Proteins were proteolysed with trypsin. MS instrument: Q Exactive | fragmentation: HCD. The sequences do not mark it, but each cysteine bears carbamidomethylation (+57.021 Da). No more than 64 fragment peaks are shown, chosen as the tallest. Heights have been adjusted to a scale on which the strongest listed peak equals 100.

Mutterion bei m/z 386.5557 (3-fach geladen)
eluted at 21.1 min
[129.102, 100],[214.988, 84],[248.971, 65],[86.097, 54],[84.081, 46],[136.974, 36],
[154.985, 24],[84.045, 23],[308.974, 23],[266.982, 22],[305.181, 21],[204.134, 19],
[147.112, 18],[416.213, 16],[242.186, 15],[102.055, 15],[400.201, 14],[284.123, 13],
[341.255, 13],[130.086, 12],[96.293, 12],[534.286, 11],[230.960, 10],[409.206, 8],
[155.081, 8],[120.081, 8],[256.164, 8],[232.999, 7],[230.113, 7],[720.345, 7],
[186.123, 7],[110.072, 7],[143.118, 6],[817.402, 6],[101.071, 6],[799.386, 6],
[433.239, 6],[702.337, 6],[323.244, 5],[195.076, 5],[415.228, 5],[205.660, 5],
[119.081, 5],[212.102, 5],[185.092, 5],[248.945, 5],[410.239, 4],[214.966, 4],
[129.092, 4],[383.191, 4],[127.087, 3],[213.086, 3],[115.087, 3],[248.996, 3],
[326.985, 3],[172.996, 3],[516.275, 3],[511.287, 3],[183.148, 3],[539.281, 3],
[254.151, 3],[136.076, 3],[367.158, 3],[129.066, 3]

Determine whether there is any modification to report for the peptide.
None.

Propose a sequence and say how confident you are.
- LKVPGETQTGK (very strong)

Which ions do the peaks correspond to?
immonium E-H2O 84.045
immonium K-NH3 84.081
immonium L/I 86.097
immonium Q 101.071
immonium E 102.055
y1-H2O+ 129.102
y1-NH3+ 130.086
y1+ 147.112
y2-H2O+ 186.123
y2+ 204.134
b2+ 242.186
VPG internal 254.151
PGE internal 284.123
y3+ 305.181
b3-H2O+ 323.244
b3+ 341.255
VPGE internal 383.191
y8-H2O++ 400.201
y8++ 409.206
y4-H2O+ 415.228
y4-NH3+ 416.213
y4+ 433.239
y5-H2O+ 516.275
y5+ 534.286
y7-H2O+ 702.337
y7+ 720.345
y8-H2O+ 799.386
y8+ 817.402

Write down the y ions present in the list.
y1, y2, y3, y4, y5, y7 and y8.

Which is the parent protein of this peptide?
Chaperone protein DnaJ (dnaJ, Q8XA65), residues 291 to 301.

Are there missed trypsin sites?
Yes; the enzyme missed 1, after K2.

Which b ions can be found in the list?
b2 and b3.